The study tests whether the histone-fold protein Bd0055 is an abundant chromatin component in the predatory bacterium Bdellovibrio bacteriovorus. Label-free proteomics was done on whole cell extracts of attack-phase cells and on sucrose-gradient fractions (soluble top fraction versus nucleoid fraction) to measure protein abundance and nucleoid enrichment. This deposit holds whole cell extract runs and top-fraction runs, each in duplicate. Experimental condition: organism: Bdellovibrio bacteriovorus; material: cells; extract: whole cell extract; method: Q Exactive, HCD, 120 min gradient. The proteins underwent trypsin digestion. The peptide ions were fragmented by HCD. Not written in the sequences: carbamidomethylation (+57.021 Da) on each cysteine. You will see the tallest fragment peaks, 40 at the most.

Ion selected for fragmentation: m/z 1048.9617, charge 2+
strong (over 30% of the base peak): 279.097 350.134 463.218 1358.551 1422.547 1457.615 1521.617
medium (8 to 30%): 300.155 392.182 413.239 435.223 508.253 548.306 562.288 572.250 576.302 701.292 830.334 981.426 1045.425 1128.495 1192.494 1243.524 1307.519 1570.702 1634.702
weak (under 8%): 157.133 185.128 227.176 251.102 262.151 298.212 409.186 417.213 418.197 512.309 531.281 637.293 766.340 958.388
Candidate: YDAILVDDFSQEEYM(ox)SR
Estimated probability: 0.99
Runners-up: nothing close
PTMs: oxidation on M15
Precursor mass error: +2.1 ppm
Bonds covered: 14 of 16
Protein's organism: Bdellovibrio bacteriovorus
Precursor neutral mass: 2095.909 Da
Residues whose order the peaks leave open: Y1-D2, S16-R17
Peaks accounted for: 350.134 = b3 | 279.097 = b2 | 1358.551 = y11-CH4SO | 1422.547 = y11 | 1457.615 = y12-CH4SO | 463.218 = b4 | 1521.617 = y12 | 1570.702 = y13-CH4SO | 435.223 = a4 | 1634.702 = y13 | 300.155 = int(DAI) | 1045.425 = y8 | 1128.495 = y9-CH4SO | 1243.524 = y10-CH4SO | 413.239 = int(DAIL) | 1192.494 = y9 | 1307.519 = y10 | 981.426 = y8-CH4SO | 572.250 = y4 | 576.302 = b5 | 701.292 = y5 | 830.334 = y6 | 548.306 = a5 | 508.253 = y4-CH4SO | 185.128 = int(AI) | 262.151 = y2 | 958.388 = y7 | 157.133 = int(AI-CO) | 298.212 = int(AIL) | 637.293 = y5-CH4SO | 251.102 = a2 | 409.186 = y3 | 227.176 = int(IL) | 766.340 = y6-CH4SO